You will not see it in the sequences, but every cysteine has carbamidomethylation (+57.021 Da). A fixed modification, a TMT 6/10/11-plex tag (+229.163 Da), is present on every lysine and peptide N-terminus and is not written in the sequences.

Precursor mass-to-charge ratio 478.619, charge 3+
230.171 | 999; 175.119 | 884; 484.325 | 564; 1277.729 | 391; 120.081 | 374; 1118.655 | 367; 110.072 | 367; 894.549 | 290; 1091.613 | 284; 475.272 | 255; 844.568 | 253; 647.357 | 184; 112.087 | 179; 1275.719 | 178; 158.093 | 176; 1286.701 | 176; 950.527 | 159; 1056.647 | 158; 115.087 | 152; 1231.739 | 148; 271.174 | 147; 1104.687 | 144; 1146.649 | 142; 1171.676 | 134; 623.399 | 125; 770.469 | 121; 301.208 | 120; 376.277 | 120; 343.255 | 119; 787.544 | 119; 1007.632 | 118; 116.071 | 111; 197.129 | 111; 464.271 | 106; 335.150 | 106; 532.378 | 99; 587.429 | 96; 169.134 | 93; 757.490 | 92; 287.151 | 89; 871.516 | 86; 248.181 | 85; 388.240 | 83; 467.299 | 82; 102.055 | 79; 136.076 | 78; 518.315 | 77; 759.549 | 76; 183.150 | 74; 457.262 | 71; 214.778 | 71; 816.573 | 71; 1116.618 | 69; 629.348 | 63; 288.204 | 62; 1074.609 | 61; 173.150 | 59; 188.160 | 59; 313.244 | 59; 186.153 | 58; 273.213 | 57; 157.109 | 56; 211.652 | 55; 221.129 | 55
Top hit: ASSATFRPVIR (prob. 99%)
Chemical formula: C61[13C]4H109N18[15N]O17 | Share of listed intensity explained: 52% | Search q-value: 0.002 | Source protein: Centrosomal protein of 170 kDa protein B (CEP170B, Q9Y4F5) | Order not fixed by the main ion series: A4-T5, F6-R7, P8-V9
Interpreted peaks:
230.171 | 999 (intact tag); 175.119 | 884 (y1); 484.325 | 564 (y4); 1277.729 | 391 (unknown); 120.081 | 374 (immonium F); 1118.655 | 367 (a9); 110.072 | 367 (unknown); 894.549 | 290 (unknown); 1091.613 | 284 (unknown); 475.272 | 255 (b3); 844.568 | 253 (unknown); 647.357 | 184 (b5); 112.087 | 179 (immonium R-NH3); 1275.719 | 178 (unknown); 158.093 | 176 (y1-NH3); 1286.701 | 176 (unknown); 950.527 | 159 (b7); 1056.647 | 158 (unknown); 115.087 | 152 (unknown); 1231.739 | 148 (unknown); 271.174 | 147 (y2-NH3); 1104.687 | 144 (unknown); 1146.649 | 142 (b9); 1171.676 | 134 (unknown); 623.399 | 125 (y5-NH3); 770.469 | 121 (y6-NH3); 301.208 | 120 (b1); 376.277 | 120 (unknown); 343.255 | 119 (unknown); 787.544 | 119 (unknown); 1007.632 | 118 (unknown); 116.071 | 111 (unknown); 197.129 | 111 (unknown); 464.271 | 106 (unknown); 335.150 | 106 (unknown); 532.378 | 99 (unknown); 587.429 | 96 (unknown); 169.134 | 93 (unknown); 757.490 | 92 (unknown); 287.151 | 89 (unknown); 871.516 | 86 (y7-NH3); 248.181 | 85 (unknown); 388.240 | 83 (b2); 467.299 | 82 (y4-NH3); 102.055 | 79 (unknown); 136.076 | 78 (unknown); 518.315 | 77 (unknown); 759.549 | 76 (unknown); 183.150 | 74 (unknown); 457.262 | 71 (b3-H2O); 214.778 | 71 (unknown); 816.573 | 71 (unknown); 1116.618 | 69 (y10-NH3); 629.348 | 63 (b5-H2O); 288.204 | 62 (y2); 1074.609 | 61 (unknown); 173.150 | 59 (unknown); 188.160 | 59 (unknown); 313.244 | 59 (unknown); 186.153 | 58 (unknown); 273.213 | 57 (a1); 157.109 | 56 (y1-H2O); 211.652 | 55 (unknown); 221.129 | 55 (unknown)

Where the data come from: The sample is from Homo sapiens. Conditions of this sample: strain: iPSC line with NKX2-1 GFP and SFTPC tdTomato reporters; material: iPSC-derived alveolar epithelial type 2 cells; genotype: doxycycline-inducible KRAS G12D in AAVS1; extract: whole proteome; tmt mix: doxycycline vs vehicle. Proteolysis: trypsin. The spectra were recorded on Q Exactive HF-X. Fragments with a clear isotope pattern were recalculated as singly charged ions.